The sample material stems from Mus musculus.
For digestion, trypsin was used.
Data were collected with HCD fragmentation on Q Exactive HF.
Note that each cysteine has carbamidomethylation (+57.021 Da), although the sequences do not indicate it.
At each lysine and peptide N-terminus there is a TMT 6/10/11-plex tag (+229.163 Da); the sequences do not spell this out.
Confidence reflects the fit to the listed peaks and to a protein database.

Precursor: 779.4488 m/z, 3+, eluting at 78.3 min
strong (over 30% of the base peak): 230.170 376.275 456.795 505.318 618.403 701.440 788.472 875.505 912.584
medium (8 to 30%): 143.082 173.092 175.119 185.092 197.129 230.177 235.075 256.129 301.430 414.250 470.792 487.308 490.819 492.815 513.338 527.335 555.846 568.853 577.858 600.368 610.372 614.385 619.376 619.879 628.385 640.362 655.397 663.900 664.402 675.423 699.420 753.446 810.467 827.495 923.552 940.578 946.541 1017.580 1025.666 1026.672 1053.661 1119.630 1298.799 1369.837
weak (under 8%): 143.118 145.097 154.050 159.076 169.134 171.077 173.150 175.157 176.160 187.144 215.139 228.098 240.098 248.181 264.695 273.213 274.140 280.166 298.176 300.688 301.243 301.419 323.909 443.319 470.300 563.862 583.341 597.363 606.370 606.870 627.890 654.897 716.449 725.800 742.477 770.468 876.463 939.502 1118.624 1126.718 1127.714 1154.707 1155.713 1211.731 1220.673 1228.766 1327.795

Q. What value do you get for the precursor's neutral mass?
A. The expression (m/z − 1.00728) × 3 evaluates to 2335.325 Da.

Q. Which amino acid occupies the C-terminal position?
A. It is lysine (K).

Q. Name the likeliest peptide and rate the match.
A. VRDGLGILTTAASSM(ox)LEK
Match confidence: confident
Alternative assignments: -

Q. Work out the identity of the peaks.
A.
| m/z | ion |
|---|---|
| 143.08 | int(AA) |
| 145.10 | int(TA-CO) |
| 159.08 | int(AS) |
| 173.09 | int(TA) |
| 187.14 | int(LT-CO) |
| 197.13 | int(LT-H2O) |
| 215.14 | int(LT) |
| 230.17 | cleaved tag |
| 235.08 | int(SM(ox)) |
| 256.13 | int(TTA-H2O) |
| 274.14 | int(TTA) |
| 300.69 | b3^2+ |
| 301.24 | a1 |
| 376.28 | y1 |
| 414.25 | b6^2+ |
| 470.79 | b7^2+ |
| 487.31 | y2-H2O |
| 505.32 | y2 |
| 527.34 | b8^2+ |
| 568.85 | b9-H2O^2+ |
| 577.86 | b9^2+ |
| 583.34 | b3-NH3 |
| 600.37 | b3 |
| 618.40 | y3 |
| 619.38 | b10-H2O^2+ |
| 619.88 | b10-H2O^2+ M+1 |
| 628.39 | b10^2+ |
| 640.36 | b4-NH3 |
| 654.90 | b11-H2O^2+ |
| 663.90 | b11^2+ |
| 664.40 | b11^2+ M+1 |
| 699.42 | b12^2+ |
| 701.44 | y4-CH4SO |
| 742.48 | a5 |
| 753.45 | b5-NH3 |
| 770.47 | b5 |
| 788.47 | y5-CH4SO |
| 810.47 | b6-NH3 |
| 827.50 | b6 |
| 875.51 | y6-CH4SO |
| 912.58 | a7 |
| 923.55 | b7-NH3 |
| 939.50 | y6 |
| 940.58 | b7 |
| 946.54 | y7-CH4SO |
| 1017.58 | y8-CH4SO |
| 1025.67 | a8 |
| 1026.67 | a8 M+1 |
| 1053.66 | b8 |
| 1118.62 | y9-CH4SO |
| 1126.72 | a9 |
| 1127.71 | a9 M+1 |
| 1154.71 | b9 |
| 1155.71 | b9 M+1 |

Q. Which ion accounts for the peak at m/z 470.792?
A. m/z: 470.792 | Ion: b7^2+ | Description: the first 7 residues (VRDGLGI), charge 2+

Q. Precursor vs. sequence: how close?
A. Compared with the calculated m/z (779.4468), the error amounts to +2.5 ppm.

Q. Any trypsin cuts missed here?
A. The missed-cleavage count is 1, with no cut after R2.